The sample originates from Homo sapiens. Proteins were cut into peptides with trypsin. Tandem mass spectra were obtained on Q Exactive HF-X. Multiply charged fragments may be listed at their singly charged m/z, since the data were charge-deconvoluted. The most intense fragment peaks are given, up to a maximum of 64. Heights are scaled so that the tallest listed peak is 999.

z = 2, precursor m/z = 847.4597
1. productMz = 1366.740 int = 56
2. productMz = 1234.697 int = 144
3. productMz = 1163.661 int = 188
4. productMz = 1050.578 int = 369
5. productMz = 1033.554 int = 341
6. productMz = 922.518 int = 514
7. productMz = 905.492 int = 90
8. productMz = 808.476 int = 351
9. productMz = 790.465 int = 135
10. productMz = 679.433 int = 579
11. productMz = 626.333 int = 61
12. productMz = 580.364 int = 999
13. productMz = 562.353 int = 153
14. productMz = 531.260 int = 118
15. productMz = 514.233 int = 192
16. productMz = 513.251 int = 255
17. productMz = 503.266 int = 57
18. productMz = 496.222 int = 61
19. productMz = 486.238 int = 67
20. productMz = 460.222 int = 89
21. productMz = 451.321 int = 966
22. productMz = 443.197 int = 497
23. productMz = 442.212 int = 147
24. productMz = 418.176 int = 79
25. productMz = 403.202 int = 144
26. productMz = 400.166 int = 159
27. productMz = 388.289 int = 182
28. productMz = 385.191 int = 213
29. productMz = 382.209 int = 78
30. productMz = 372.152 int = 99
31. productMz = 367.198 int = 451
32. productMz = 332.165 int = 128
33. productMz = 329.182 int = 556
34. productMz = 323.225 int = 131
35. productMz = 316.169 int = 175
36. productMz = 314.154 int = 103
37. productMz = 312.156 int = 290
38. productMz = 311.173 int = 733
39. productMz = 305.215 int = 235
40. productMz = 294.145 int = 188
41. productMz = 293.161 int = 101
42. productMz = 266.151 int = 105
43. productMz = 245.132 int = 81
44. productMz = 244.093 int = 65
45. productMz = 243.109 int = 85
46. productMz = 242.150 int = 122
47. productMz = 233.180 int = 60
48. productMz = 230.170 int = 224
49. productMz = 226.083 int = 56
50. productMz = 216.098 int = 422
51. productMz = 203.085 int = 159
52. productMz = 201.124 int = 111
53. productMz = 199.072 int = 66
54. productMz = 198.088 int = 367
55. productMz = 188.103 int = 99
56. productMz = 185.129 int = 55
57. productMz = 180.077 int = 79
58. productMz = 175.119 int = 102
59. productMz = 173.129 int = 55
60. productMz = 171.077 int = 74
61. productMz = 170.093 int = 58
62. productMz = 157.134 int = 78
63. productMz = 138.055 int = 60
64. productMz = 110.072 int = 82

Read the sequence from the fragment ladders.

The precursor at m/z 847.4597, charge 2+, has a neutral mass of 1692.905 Da.

y ladder as read from the C-terminus, with water plus a proton (19.018) as the base:
y1 451.321: +432.303 = K(+304.21)
y2 580.364: +129.043 = E
y3 679.433: +99.069 = V
y4 808.476: +129.043 = E
y5 922.518: +114.042 = N
y6 1050.578: +128.060 = Q
y7 1163.661: +113.083 = L/I
y8 1234.697: +71.036 = A
Taking the last y ion from MH+ leaves 459.22 = residues left unassigned

b series | from N-terminus | start H+ (1.007):
b2 216.098: +215.091 = possibly N + T, or Q + S (order not shown)
b3 329.182: +113.084 = L/I
b4 460.222: +131.040 = M
b5 531.260: +71.038 = A

That gives [gap 215.091]LMALQNEVEK(tmtpro); these steps do not settle the rest. Leu and Ile weigh the same, so both are written L.

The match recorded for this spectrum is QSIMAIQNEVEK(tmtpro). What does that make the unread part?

215.091: QS, 215.091 by calculation
Total: 1692.904 Da calculated, 1692.905 Da from the precursor.

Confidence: very high
Peak labels: 580.364 = y2, 451.321 = y1, 311.173 = b3-H2O, 679.433 = y3, 329.182 = b3, 922.518 = y5, 443.197 = b4-NH3, 216.098 = b2, 1050.578 = y6, 198.088 = b2-H2O, 808.476 = y4, 1033.554 = y6-NH3, 312.156 = b3-NH3, 513.251 = b5-H2O, 305.215 = whole tag, 514.233 = b5-NH3, 1163.661 = y7, 316.169 = int. IMA, 203.085 = int. MA, 562.353 = y2-H2O, 442.212 = b4-H2O, 403.202 = int. SIMA, 1234.697 = y8, 790.465 = y4-H2O, 332.165 = int. SIM, 242.150 = int. IQ, 531.260 = b5, 201.124 = int. SI, 314.154 = int. SIM-H2O, 188.103 = a2, 372.152 = int. QNE, 905.492 = y5-NH3, 460.222 = b4, 243.109 = int. QN, 245.132 = int. IM, 157.134 = int. AI-CO, 199.072 = b2-NH3, 244.093 = int. NE, 626.333 = b6-H2O, 503.266 = a5, 226.083 = int. NE-H2O, 173.129 = int. SI-CO, 185.129 = int. AI